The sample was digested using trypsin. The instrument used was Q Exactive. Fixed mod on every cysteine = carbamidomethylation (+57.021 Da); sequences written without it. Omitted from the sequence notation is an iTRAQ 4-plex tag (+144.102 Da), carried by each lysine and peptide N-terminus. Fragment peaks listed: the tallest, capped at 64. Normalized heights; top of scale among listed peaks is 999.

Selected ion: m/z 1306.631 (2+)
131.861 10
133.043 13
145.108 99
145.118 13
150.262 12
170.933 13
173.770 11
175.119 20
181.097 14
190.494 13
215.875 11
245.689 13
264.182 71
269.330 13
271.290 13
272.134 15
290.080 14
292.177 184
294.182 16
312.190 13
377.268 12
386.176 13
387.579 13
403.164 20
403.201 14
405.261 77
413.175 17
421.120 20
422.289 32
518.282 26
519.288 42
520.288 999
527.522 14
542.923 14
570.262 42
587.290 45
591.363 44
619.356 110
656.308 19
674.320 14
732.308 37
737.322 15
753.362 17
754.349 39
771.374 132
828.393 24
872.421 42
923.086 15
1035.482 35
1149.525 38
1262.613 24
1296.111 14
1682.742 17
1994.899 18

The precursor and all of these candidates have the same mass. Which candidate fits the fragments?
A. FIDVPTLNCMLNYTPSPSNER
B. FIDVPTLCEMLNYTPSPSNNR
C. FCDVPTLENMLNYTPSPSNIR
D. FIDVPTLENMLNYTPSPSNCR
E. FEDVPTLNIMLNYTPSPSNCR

B. A count of matched b and y ions gives 6 for A, 13 for B, 2 for C, 6 for D and 2 for E.

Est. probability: 0.99
Peak labels:
mz,ion
175.119,y1
403.201,y3
587.290,y5
674.320,y6
771.374,y7
872.421,y8
1035.482,y9
1149.525,y10
1262.613,y11
292.177,b1
405.261,b2
520.288,b3
619.356,b4
272.134,y2-NH3
386.176,y3-NH3
570.262,y5-NH3
656.308,y6-H2O
753.362,y7-H2O
754.349,y7-NH3
264.182,a1
377.268,a2
591.363,a4
290.080,internal-CE
294.182,internal-PTL-H2O
312.190,internal-PTL
403.164,internal-LCE
413.175,internal-PSNN
421.120,internal-CEM
732.308,internal-PTLCEM
133.043,Imm-C(cam)
145.108,tag ion